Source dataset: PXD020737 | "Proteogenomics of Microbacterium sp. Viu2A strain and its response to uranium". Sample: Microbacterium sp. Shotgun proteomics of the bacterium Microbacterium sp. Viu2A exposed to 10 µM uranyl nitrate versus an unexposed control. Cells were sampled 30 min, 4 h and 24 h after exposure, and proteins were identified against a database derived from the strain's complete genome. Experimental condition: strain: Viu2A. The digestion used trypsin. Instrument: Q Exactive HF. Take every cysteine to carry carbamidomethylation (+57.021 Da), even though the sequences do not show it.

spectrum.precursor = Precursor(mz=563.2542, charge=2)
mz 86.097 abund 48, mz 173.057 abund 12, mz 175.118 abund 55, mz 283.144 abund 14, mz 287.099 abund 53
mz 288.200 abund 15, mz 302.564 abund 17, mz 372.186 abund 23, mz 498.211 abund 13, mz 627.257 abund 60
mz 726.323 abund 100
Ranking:
* DGGGIVEYCR	0.70
* DGGGLVEYCR	0.30
Mass alone cannot separate the I and L versions.
Measured neutral mass: 1124.494 Da
Explained peaks under the best match: {"175.118": "y1", "498.211": "y3", "627.257": "y4", "726.323": "y5", "173.057": "b2", "287.099": "b4", "86.097": "L/I immonium"}